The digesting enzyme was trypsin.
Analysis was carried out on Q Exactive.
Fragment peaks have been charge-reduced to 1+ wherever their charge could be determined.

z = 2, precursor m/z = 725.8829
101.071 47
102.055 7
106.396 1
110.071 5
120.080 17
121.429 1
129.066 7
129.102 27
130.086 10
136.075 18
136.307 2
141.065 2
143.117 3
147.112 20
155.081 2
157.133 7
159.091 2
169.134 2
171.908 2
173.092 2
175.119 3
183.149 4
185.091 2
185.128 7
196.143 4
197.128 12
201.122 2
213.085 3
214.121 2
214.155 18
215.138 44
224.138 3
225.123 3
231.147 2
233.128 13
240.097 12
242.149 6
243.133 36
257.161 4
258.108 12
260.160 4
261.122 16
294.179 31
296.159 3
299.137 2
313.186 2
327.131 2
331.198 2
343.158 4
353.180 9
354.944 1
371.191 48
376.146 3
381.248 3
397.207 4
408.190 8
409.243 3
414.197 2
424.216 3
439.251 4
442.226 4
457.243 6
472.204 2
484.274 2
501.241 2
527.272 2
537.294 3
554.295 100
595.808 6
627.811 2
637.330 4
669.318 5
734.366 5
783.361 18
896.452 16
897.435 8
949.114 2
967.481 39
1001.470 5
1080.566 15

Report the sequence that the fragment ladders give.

A neutral mass of 1449.751 Da follows from the precursor at m/z 725.8829 with charge 2+.

Here is the y series, read from the C-terminus and starting from water plus a proton (19.018):
y1 147.112: +128.094 = K
y2 294.179: +147.067 = F
y3 457.243: +163.064 = Y
y4 554.295: +97.052 = P
y5 669.318: +115.023 = D
y6 783.361: +114.043 = N
y7 896.452: +113.091 = L/I
y8 967.481: +71.029 = A
y9 1080.566: +113.085 = L/I
From the last y ion up to MH+: 370.19 = a stretch of undetermined residues

b ions: N-terminus first, starting mass one proton (1.007):
b2 243.133: +242.126 = a gap that could be E + L/I, or K + N
b3 371.191: +128.058 = Q
b4 484.274: +113.083 = L/I

What the steps support is [242.126]QLALNDPYFK; they leave the rest open. Any L could be I.

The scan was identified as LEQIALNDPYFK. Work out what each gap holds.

LE accounts for the 242.126 gap (calc. 242.127).
Total: 1449.750 Da calculated, 1449.751 Da from the precursor.

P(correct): 99%
Annotated peaks:
  147.112 y1 +K
  294.179 y2 +F
  457.243 y3 +Y
  554.295 y4 +P
  669.318 y5 +D
  783.361 y6 +N
  896.452 y7 +L
  967.481 y8 +A
  1080.566 y9 +I
  243.133 b2 +LE
  371.191 b3 +Q
  484.274 b4 +I
  129.102 y1-H2O
  130.086 y1-NH3
  595.808 y10-H2O^2
  225.123 b2-H2O
  353.180 b3-H2O
  537.294 b5-H2O
  215.138 a2
  157.133 IA-CO internal
  185.091 DP-CO internal
  185.128 IA internal
  213.085 DP internal
  214.155 QI-CO internal
  233.128 PY-CO internal
  240.097 EQ-H2O internal
  242.149 QI internal
  258.108 EQ internal
  261.122 PY internal
  313.186 QIA internal
  327.131 NDP internal
  343.158 LND internal
  376.146 DPY internal
  408.190 PYF internal
  414.197 ALND internal
  442.226 EQIA internal
  101.071 Imm-Q
  102.055 Imm-E
  120.080 Imm-F
  136.075 Imm-Y